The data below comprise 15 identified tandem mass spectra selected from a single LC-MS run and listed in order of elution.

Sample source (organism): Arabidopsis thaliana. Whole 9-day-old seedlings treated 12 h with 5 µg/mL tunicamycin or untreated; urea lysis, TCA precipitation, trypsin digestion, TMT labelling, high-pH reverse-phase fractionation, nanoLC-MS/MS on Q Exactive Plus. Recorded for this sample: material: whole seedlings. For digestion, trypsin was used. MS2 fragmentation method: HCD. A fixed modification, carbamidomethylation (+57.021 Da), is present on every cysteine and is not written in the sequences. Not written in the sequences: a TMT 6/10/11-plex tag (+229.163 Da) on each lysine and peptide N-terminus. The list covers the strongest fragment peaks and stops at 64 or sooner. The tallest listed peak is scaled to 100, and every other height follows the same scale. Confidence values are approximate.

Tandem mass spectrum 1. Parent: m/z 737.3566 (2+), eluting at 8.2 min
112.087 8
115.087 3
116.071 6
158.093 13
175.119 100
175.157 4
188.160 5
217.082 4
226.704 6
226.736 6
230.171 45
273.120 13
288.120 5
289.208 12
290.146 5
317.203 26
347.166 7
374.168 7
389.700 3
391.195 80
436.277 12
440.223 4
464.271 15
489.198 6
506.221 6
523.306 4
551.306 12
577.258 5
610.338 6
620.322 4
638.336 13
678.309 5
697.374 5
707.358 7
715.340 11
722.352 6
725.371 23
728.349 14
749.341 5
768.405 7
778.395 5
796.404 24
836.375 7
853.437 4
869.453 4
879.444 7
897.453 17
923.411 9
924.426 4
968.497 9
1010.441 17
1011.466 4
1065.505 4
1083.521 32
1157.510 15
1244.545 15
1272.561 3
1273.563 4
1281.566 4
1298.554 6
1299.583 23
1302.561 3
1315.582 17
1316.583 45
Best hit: SFSSSATADTDR, probable
Precursor mass error: +2.7 ppm
Matched intensity: 79%
Fragment ions: {"112.087": "imm R-NH3", "158.093": "y_1-NH3", "175.119": "y_1", "217.082": "internal DT", "230.171": "intact tag", "273.120": "y_2-NH3", "288.120": "internal TAD", "289.208": "a_1", "290.146": "y_2", "317.203": "b_1", "374.168": "y_3-NH3", "391.195": "y_3", "436.277": "a_2", "464.271": "b_2", "489.198": "y_4-NH3", "506.221": "y_4", "523.306": "a_3", "551.306": "b_3", "577.258": "y_5", "610.338": "a_4", "620.322": "b_4-H2O", "638.336": "b_4", "678.309": "y_6", "697.374": "a_5", "707.358": "b_5-H2O", "725.371": "b_5", "728.349": "p-H2O++", "749.341": "y_7", "768.405": "a_6", "778.395": "b_6-H2O", "796.404": "b_6", "836.375": "y_8", "869.453": "a_7", "879.444": "b_7-H2O", "897.453": "b_7", "923.411": "y_9", "924.426": "y_9 isotope", "968.497": "b_8", "1010.441": "y_10", "1065.505": "b_9-H2O", "1083.521": "b_9", "1157.510": "y_11", "1299.583": "b_11"}

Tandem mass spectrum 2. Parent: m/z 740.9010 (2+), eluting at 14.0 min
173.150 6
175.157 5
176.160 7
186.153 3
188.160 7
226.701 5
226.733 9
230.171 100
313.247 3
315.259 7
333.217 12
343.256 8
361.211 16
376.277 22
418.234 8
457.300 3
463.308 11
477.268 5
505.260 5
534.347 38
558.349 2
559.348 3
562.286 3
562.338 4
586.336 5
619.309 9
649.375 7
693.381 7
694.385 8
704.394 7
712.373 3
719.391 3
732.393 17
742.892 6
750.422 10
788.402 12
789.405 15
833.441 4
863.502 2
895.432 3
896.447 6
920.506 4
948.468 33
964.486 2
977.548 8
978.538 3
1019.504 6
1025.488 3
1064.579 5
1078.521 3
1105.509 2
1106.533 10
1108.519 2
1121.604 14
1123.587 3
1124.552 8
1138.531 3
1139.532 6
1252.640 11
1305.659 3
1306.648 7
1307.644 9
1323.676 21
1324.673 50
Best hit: LNESDMGEK, confident
Precursor mass error: +15.5 ppm
Matched intensity: 28%
Fragment ions: {"230.171": "intact tag", "315.259": "a_1", "343.256": "b_1", "376.277": "y_1", "457.300": "b_2", "558.349": "a_3", "562.338": "y_3", "586.336": "b_3", "693.381": "y_4", "788.402": "b_5", "895.432": "y_6", "1105.509": "b_8", "1138.531": "y_8"}

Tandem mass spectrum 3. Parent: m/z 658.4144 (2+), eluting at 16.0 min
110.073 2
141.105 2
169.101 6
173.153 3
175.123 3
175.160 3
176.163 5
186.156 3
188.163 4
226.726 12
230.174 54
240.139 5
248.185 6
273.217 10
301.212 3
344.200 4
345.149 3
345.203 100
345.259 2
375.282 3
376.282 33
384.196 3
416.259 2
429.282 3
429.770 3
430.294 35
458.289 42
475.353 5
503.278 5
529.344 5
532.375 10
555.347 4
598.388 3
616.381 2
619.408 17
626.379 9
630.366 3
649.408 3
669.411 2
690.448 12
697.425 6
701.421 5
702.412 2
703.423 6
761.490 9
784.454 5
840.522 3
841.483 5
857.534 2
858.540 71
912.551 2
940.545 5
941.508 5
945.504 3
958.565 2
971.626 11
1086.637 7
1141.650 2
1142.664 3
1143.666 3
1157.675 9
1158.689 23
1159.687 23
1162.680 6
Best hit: DIPAASGVK, confident
Precursor mass error: +17.4 ppm
Matched intensity: 71%
Fragment ions: {"141.105": "internal PA-CO", "169.101": "internal PA", "230.174": "intact tag", "240.139": "internal PAA", "345.203": "b_1", "376.282": "y_1", "384.196": "internal PAASG", "429.770": "y_7++", "430.294": "a_2", "458.289": "b_2", "475.353": "y_2", "532.375": "y_3", "555.347": "b_3", "598.388": "a_4", "619.408": "y_4", "626.379": "b_4", "649.408": "p-H2O++", "690.448": "y_5", "697.425": "b_5", "761.490": "y_6", "784.454": "b_6", "840.522": "y_7-H2O", "841.483": "b_7", "858.540": "y_7", "912.551": "a_8", "940.545": "b_8", "971.626": "y_8"}

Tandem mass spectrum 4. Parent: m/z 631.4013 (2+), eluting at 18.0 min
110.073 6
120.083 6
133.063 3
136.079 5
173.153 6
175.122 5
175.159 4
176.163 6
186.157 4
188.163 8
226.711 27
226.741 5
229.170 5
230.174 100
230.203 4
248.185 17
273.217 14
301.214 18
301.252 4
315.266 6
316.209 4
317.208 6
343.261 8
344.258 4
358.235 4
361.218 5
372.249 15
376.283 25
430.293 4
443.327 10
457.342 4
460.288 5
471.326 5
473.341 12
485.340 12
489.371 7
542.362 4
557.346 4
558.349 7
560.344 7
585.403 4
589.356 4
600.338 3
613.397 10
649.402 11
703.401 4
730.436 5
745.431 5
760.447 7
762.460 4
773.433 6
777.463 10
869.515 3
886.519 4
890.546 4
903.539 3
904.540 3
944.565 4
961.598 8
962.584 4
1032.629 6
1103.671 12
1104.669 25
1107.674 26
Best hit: AAIQCLK, confident
Precursor mass error: +19.9 ppm
Matched intensity: 47%
Fragment ions: {"230.174": "intact tag", "273.217": "a_1", "301.214": "b_1", "344.258": "a_2", "372.249": "b_2", "376.283": "y_1", "457.342": "a_3", "485.340": "b_3", "489.371": "y_2", "585.403": "a_4", "613.397": "b_4", "649.402": "y_3", "745.431": "a_5", "760.447": "y_4-NH3", "773.433": "b_5", "777.463": "y_4", "886.519": "b_6", "890.546": "y_5", "944.565": "y_6-NH3", "961.598": "y_6"}

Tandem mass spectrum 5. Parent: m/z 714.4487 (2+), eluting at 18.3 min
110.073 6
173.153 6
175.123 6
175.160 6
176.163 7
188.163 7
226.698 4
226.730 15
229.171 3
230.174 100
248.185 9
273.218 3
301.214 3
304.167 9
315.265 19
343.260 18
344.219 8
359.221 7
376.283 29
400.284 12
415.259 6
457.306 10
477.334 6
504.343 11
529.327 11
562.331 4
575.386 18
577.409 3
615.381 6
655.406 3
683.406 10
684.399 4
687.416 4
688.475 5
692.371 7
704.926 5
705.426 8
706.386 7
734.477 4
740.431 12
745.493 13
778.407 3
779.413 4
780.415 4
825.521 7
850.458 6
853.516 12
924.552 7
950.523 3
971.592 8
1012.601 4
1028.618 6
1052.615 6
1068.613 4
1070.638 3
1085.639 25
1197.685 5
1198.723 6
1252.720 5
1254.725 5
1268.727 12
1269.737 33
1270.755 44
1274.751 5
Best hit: IGGPEGIAQK, confident
Precursor mass error: +19.5 ppm
Matched intensity: 52%
Fragment ions: {"230.174": "intact tag", "315.265": "a_1", "343.260": "b_1", "376.283": "y_1", "400.284": "b_2", "457.306": "b_3", "504.343": "y_2", "575.386": "y_3", "655.406": "a_5", "683.406": "b_5", "684.399": "b_5 isotope", "688.475": "y_4", "740.431": "b_6", "745.493": "y_5", "825.521": "a_7", "853.516": "b_7", "924.552": "b_8", "971.592": "y_7", "1028.618": "y_8", "1052.615": "b_9", "1068.613": "y_9-NH3", "1085.639": "y_9"}

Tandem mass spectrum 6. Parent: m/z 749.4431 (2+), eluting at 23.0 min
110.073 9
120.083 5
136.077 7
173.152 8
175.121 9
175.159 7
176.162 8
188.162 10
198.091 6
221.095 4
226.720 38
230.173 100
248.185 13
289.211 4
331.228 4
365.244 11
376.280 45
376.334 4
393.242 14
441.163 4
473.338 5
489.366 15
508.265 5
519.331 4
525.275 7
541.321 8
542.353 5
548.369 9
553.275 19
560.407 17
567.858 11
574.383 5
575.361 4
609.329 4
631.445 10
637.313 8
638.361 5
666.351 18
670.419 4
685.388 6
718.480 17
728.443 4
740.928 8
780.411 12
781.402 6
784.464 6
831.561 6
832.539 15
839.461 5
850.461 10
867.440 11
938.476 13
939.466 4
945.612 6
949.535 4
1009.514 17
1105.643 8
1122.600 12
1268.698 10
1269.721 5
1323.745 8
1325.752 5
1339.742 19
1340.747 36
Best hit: YCLNSAALK, confident
Precursor mass error: +19.3 ppm
Matched intensity: 50%
Fragment ions: {"136.077": "imm Y", "230.173": "intact tag", "365.244": "a_1", "376.280": "y_1", "393.242": "b_1", "489.366": "y_2", "525.275": "a_2", "553.275": "b_2", "560.407": "y_3", "631.445": "y_4", "638.361": "a_3", "718.480": "y_5", "740.928": "p-NH3++", "780.411": "b_4", "781.402": "b_4 isotope", "867.440": "b_5", "938.476": "b_6", "939.466": "b_6 isotope", "945.612": "y_7", "1009.514": "b_7", "1105.643": "y_8", "1122.600": "b_8"}
Probable second peptide in the scan: SYADIAVTAK (2+, m/z 748.95): y_3 548.369, b_4 666.351, y_6 831.561, b_6 850.461, b_7 949.535

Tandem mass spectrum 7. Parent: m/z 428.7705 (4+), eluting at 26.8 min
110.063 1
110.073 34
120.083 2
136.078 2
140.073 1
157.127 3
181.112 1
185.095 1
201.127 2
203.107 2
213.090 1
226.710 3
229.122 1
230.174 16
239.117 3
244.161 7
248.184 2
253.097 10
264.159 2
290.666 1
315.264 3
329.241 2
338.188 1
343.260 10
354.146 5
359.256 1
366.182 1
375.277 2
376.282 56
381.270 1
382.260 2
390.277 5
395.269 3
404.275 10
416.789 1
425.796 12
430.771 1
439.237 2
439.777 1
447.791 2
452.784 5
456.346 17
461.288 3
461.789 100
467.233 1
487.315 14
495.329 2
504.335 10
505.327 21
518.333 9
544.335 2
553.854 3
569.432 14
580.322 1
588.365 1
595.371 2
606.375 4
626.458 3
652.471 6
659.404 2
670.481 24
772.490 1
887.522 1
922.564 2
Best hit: LLLTHDIATEK, confident
Precursor mass error: +14.2 ppm
Matched intensity: 84%
Fragment ions: {"110.073": "imm H", "201.127": "internal DI-CO", "229.122": "internal DI", "230.174": "intact tag", "239.117": "internal TH", "244.161": "y_2-H2O++", "253.097": "internal HD", "315.264": "a_1", "343.260": "b_1", "354.146": "internal THD", "359.256": "y_1-NH3", "366.182": "internal HDI", "376.282": "y_1", "395.269": "b_5-H2O++", "404.275": "b_5++", "452.784": "b_6-H2O++", "456.346": "b_2", "461.789": "b_6++", "467.233": "internal LTHD", "487.315": "y_2-H2O", "505.327": "y_2", "518.333": "b_7++", "553.854": "b_8++", "569.432": "b_3", "588.365": "y_3-H2O", "595.371": "b_9-H2O++", "606.375": "y_3", "652.471": "b_4-H2O", "659.404": "y_4-H2O", "670.481": "b_4", "772.490": "y_5-H2O", "887.522": "y_6-H2O", "922.564": "b_6"}

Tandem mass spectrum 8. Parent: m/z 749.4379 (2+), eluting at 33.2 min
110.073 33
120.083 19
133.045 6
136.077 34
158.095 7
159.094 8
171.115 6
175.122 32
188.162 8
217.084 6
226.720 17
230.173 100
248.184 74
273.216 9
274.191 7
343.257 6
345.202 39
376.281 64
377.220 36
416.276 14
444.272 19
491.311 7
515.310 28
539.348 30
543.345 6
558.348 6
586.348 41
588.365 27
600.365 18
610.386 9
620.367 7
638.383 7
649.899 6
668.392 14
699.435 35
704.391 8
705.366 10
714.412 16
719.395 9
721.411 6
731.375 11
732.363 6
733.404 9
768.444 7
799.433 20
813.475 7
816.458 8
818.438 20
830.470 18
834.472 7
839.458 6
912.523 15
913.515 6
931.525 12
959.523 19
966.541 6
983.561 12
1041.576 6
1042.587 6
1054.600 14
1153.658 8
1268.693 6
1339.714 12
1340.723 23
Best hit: DVAALMEYK, confident
Precursor mass error: +19.9 ppm
Matched intensity: 50%
Fragment ions: {"136.077": "imm Y", "230.173": "intact tag", "345.202": "b_1", "376.281": "y_1", "416.276": "a_2", "444.272": "b_2", "515.310": "b_3", "539.348": "y_2", "558.348": "a_4", "586.348": "b_4", "668.392": "y_3", "699.435": "b_5", "799.433": "y_4", "830.470": "b_6", "912.523": "y_5", "913.515": "y_5 isotope", "931.525": "a_7", "959.523": "b_7", "983.561": "y_6", "1054.600": "y_7", "1153.658": "y_8"}
Probable second peptide in the scan: ALADGGVTDEVM(ox)AEFDK (3+, m/z 748.06): y_2 491.311, b_4 600.365, y_3 638.383, b_6 714.412, b_7 813.475

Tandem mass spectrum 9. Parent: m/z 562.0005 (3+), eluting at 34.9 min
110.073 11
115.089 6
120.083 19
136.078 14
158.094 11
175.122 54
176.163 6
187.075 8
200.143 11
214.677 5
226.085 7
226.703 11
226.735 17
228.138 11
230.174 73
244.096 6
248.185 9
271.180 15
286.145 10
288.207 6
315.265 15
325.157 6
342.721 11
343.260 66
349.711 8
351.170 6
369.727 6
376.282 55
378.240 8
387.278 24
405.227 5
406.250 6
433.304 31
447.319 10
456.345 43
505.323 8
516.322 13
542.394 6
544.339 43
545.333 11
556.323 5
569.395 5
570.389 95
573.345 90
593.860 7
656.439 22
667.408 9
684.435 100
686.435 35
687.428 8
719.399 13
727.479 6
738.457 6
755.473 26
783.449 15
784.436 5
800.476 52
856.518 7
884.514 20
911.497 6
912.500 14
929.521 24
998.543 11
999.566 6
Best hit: ILNNAENLGEVLR, confident
Precursor mass error: +16.5 ppm
Matched intensity: 71%
Fragment ions: {"158.094": "y_1-NH3", "175.122": "y_1", "187.075": "internal GE", "200.143": "internal LN-CO", "226.085": "internal EN-H2O", "228.138": "internal LN", "230.174": "intact tag", "244.096": "internal EN", "271.180": "y_2-NH3", "286.145": "internal GEV", "288.207": "y_2", "315.265": "a_1", "343.260": "b_1", "387.278": "y_3", "456.345": "b_2", "516.322": "y_4", "542.394": "a_3", "556.323": "p-NH3+++", "570.389": "b_3", "573.345": "y_5", "656.439": "a_4", "667.408": "b_4-NH3", "684.435": "b_4", "686.435": "y_6", "687.428": "y_6 isotope", "727.479": "a_5", "755.473": "b_5", "783.449": "y_7-NH3", "800.476": "y_7", "856.518": "a_6", "884.514": "b_6", "912.500": "y_8-NH3", "929.521": "y_8"}

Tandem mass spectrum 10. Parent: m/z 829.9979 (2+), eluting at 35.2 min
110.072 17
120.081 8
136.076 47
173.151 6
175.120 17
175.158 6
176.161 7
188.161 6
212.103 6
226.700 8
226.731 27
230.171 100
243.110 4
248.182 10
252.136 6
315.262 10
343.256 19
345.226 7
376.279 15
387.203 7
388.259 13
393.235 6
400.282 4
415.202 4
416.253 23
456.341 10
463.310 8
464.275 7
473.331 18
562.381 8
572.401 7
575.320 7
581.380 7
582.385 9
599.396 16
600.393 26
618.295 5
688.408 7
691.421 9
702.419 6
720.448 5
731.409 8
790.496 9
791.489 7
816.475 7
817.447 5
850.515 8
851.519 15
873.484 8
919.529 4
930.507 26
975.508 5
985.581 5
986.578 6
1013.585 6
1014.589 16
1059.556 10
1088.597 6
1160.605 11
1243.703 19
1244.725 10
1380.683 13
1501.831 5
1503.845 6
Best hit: WPNLEVEVSK, confident
Precursor mass error: +22.1 ppm
Matched intensity: 30%
Fragment ions: {"230.171": "intact tag", "376.279": "y_1", "388.259": "a_1", "416.253": "b_1", "463.310": "y_2", "562.381": "y_3", "691.421": "y_4", "790.496": "y_5", "791.489": "y_5 isotope", "919.529": "y_6", "1243.703": "y_9", "1244.725": "y_9 isotope"}

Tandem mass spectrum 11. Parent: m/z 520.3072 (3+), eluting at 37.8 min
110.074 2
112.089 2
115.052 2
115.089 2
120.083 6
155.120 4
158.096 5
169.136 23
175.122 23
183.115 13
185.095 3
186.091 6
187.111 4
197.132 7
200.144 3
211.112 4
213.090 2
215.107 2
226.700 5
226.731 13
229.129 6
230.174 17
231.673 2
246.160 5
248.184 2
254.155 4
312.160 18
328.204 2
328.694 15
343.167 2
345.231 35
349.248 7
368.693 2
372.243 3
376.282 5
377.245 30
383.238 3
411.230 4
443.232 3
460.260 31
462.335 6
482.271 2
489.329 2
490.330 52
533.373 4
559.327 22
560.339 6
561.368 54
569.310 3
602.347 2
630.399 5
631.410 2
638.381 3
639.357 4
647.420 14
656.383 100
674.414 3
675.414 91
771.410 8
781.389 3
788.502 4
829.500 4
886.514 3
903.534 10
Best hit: FLANIDPVDVAR, confident
Precursor mass error: +17.9 ppm
Matched intensity: 85%
Fragment ions: {"112.089": "imm R-NH3", "120.083": "imm F", "158.096": "y_1-NH3", "169.136": "internal PV-CO", "175.122": "y_1", "185.095": "internal DP-CO", "186.091": "internal AN", "187.111": "internal VD-CO", "197.132": "internal PV", "213.090": "internal DP", "215.107": "internal VD", "230.174": "intact tag", "246.160": "y_2", "312.160": "internal DPV", "328.204": "y_3-NH3", "328.694": "y_6++", "343.167": "internal NID", "345.231": "y_3", "349.248": "a_1", "377.245": "b_1", "411.230": "internal PVDV", "443.232": "y_4-NH3", "460.260": "y_4", "462.335": "a_2", "482.271": "internal PVDVA", "490.330": "b_2", "533.373": "a_3", "559.327": "y_5", "560.339": "y_5 isotope", "561.368": "b_3", "639.357": "y_6-NH3", "647.420": "a_4", "656.383": "y_6", "675.414": "b_4", "771.410": "y_7", "788.502": "b_5", "903.534": "b_6"}

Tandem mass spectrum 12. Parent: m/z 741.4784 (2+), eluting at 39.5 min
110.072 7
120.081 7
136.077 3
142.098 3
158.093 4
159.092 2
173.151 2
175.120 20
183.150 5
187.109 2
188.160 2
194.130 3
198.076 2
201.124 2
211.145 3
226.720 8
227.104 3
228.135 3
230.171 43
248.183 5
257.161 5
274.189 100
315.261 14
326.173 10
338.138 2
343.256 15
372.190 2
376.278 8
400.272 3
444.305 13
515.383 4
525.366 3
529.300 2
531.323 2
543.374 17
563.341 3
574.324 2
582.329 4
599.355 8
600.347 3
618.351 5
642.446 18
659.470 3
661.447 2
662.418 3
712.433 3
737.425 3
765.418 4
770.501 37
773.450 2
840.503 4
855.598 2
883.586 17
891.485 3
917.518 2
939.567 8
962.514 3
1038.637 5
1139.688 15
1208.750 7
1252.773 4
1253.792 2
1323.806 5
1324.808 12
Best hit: ITVVQIPIDVR, confident
Precursor mass error: +16.3 ppm
Matched intensity: 75%
Fragment ions: {"158.093": "y_1-NH3", "175.120": "y_1", "183.150": "internal IP-CO", "201.124": "internal TV", "211.145": "internal IP", "228.135": "internal VQ", "230.171": "intact tag", "257.161": "y_2-NH3", "274.189": "y_2", "315.261": "a_1", "326.173": "internal PID", "343.256": "b_1", "372.190": "y_3-NH3", "444.305": "b_2", "515.383": "a_3", "525.366": "b_3-H2O", "543.374": "b_3", "582.329": "y_5-NH3", "599.355": "y_5", "642.446": "b_4", "712.433": "y_6", "770.501": "b_5", "840.503": "y_7", "855.598": "a_6", "883.586": "b_6", "939.567": "y_8", "1038.637": "y_9", "1139.688": "y_10", "1208.750": "b_9"}

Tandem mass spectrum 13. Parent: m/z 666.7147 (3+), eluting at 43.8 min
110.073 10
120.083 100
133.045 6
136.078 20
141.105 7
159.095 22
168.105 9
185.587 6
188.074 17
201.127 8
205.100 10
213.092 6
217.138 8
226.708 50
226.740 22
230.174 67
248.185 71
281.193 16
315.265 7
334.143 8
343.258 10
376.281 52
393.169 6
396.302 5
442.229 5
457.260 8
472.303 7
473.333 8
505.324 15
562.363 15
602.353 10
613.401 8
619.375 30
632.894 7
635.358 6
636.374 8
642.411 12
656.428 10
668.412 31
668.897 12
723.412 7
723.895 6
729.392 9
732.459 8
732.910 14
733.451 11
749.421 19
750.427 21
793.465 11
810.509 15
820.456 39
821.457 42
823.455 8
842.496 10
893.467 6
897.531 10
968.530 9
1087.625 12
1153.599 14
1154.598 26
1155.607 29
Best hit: IEYGGAFADLLNEK, confident
Precursor mass error: +17.4 ppm
Matched intensity: 43%
Fragment ions: {"120.083": "imm F", "136.078": "imm Y", "230.174": "intact tag", "315.265": "a_1", "334.143": "internal FAD", "343.258": "b_1", "376.281": "y_1", "472.303": "b_2", "505.324": "y_2", "602.353": "y_3-NH3", "619.375": "y_3", "635.358": "b_3", "732.459": "y_4", "749.421": "b_5", "820.456": "b_6", "821.457": "b_6 isotope", "1153.599": "b_9"}

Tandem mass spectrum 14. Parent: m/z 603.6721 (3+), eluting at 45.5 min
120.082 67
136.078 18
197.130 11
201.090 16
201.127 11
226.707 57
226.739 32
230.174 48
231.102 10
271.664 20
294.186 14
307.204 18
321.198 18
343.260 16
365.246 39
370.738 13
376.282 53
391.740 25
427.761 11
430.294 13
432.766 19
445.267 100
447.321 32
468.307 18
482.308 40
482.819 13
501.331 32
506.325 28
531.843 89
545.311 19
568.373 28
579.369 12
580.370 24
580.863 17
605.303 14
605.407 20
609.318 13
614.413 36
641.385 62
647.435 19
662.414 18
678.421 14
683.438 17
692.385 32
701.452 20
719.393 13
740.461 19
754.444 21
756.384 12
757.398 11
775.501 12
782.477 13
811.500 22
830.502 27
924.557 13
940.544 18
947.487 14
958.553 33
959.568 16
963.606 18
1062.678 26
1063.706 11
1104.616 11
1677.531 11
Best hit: TNPVVAEIFSLM(ox)SR, confident
Precursor mass error: +13.2 ppm
Matched intensity: 27%
From protein: Magnesium-protoporphyrin IX monomethyl ester [oxidative] cyclase, chloroplastic (CRD1, Q9M591)
Taxon: Arabidopsis thaliana
Fragment ions: {"120.082": "imm F", "230.174": "intact tag", "445.267": "b_2", "545.311": "y_5-CH4SO", "641.385": "b_4", "692.385": "y_6-CH4SO", "740.461": "b_5", "756.384": "y_6", "757.398": "y_6 isotope", "811.500": "b_6", "940.544": "b_7", "1104.616": "y_10-CH4SO"}

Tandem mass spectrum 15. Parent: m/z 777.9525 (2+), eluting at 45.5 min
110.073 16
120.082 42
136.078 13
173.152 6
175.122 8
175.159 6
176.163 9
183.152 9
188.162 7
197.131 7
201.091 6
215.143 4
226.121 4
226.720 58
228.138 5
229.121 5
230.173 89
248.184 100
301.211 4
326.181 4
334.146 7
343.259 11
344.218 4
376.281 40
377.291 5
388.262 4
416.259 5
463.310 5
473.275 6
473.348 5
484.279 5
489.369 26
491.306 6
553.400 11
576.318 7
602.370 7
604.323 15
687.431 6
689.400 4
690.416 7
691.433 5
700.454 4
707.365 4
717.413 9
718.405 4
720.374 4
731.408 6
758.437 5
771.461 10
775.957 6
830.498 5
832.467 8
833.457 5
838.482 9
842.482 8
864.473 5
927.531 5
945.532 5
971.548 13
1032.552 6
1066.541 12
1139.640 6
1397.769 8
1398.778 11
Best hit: WGMIFSDIK, confident
Precursor mass error: +14.3 ppm
Matched intensity: 39%
Fragment ions: {"120.082": "imm F", "230.173": "intact tag", "376.281": "y_1", "377.291": "y_1 isotope", "388.262": "a_1", "416.259": "b_1", "473.275": "b_2", "489.369": "y_2", "576.318": "a_3", "604.323": "b_3", "691.433": "y_4", "717.413": "b_4", "718.405": "b_4 isotope", "838.482": "y_5", "864.473": "b_5", "1066.541": "b_7", "1139.640": "y_8"}